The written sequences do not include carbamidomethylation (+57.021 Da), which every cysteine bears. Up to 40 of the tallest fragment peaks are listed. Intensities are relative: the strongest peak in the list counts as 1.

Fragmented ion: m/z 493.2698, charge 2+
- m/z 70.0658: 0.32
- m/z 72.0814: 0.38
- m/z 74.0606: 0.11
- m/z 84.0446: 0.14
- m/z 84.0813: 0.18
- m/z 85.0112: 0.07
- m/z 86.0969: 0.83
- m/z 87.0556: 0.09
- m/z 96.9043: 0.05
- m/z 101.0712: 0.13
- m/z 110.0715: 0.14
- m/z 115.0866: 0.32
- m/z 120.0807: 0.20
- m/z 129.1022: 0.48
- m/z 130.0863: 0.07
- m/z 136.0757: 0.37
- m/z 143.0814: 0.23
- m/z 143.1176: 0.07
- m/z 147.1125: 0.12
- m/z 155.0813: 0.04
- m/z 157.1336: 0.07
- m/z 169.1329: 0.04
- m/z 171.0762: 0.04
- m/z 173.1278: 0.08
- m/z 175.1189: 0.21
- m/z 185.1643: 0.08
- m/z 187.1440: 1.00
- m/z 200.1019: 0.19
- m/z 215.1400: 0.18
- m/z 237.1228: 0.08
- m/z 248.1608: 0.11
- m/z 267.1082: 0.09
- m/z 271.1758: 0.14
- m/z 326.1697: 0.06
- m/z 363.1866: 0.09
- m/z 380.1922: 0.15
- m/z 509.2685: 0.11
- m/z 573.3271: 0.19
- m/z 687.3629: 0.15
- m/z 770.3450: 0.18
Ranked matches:
1. AAGVNPIDTK (99%)
Modifications: none
Chemical formula: C42H72N12O15
Theoretical neutral mass: 984.5240 Da
Matched intensity: 52%
Bonds covered: 7 of 9
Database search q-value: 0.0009
Order not fixed by the main ion series: P6-I7
Fragment assignments: immonium L/I (86.10), y1-H2O (129.10), immonium V (72.08), a2 (115.09), immonium P (70.07), b2 (143.08), y5 (573.33), b3 (200.10), immonium K-NH3 (84.08), y6 (687.36), y1 (147.11), y2 (248.16), immonium T (74.06), immonium N (87.06), y3 (363.19), y1-NH3 (130.09), int(PID) (326.17)

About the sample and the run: Sample species: Phormidium sp. OSCR. Conditions of this sample: material: cell pellet; treatment: 13C-bicarbonate (2% 13C); setting: stirred photobioreactor, 16:8 h light:dark. Proteins were proteolysed with trypsin. Instrument = Q Exactive; fragmentation = HCD.